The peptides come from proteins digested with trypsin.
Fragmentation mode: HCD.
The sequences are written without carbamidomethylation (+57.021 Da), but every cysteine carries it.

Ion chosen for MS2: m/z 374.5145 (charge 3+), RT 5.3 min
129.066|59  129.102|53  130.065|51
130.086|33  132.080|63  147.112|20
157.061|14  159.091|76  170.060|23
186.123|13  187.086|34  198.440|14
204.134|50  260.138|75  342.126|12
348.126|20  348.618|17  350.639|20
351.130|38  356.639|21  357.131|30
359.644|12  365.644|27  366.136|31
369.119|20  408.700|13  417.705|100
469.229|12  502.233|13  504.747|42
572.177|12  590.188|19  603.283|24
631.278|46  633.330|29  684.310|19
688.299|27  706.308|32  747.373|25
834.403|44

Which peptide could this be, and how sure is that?
TWSNSRGEGK - 0.99

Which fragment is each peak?
| m/z | ion |
|---|---|
| 417.705 | y8²⁺ |
| 159.091 | immonium W |
| 260.138 | a2 |
| 129.102 | y1-H2O |
| 204.134 | y2 |
| 834.403 | y8 |
| 130.086 | y1-NH3 |
| 633.330 | y6 |
| 747.373 | y7 |
| 147.112 | y1 |
| 408.700 | y8-H2O²⁺ |
| 186.123 | y2-H2O |
| 502.233 | y9-NH3²⁺ |

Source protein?
Replication protein A 70 kDa DNA-binding subunit (RPA1, P27694), residues 211 to 220.